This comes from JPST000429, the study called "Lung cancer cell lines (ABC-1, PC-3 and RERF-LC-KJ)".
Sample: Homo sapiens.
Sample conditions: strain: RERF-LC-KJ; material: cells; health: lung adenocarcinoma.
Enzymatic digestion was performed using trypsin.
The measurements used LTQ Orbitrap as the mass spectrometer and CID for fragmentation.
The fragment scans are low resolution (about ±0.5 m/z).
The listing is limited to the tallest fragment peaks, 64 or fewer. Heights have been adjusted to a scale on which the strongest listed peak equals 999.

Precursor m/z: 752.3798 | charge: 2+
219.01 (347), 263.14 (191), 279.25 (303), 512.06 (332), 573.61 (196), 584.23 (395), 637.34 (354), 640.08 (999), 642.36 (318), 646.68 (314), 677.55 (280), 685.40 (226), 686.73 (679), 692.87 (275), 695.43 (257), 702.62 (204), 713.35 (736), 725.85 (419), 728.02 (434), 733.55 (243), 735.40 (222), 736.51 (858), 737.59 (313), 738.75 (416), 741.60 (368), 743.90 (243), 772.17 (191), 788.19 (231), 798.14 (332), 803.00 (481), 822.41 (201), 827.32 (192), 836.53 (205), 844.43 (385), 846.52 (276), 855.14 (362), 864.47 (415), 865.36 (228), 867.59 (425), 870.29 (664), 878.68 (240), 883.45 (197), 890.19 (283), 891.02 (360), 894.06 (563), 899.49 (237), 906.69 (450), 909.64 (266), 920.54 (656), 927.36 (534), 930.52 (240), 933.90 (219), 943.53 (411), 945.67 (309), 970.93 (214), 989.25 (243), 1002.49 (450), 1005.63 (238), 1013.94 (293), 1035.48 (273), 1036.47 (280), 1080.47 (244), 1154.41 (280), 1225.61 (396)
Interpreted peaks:
279.25  y2 +FL
584.23  y5 +SFA
713.35  y6 +E
844.43  y7 +M
920.54  b9
1225.61  b12 +SFA
695.43  y6-H2O
642.36  b7-H2O
Top candidate: LSASSLTMESFAFL (highly likely, 90%)
Chemical formula: C68H106N14O22S
Theoretical neutral mass: 1502.7327 Da
Cleavages seen: 4 of 13
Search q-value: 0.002
Peptide ends: one end was not made by the enzyme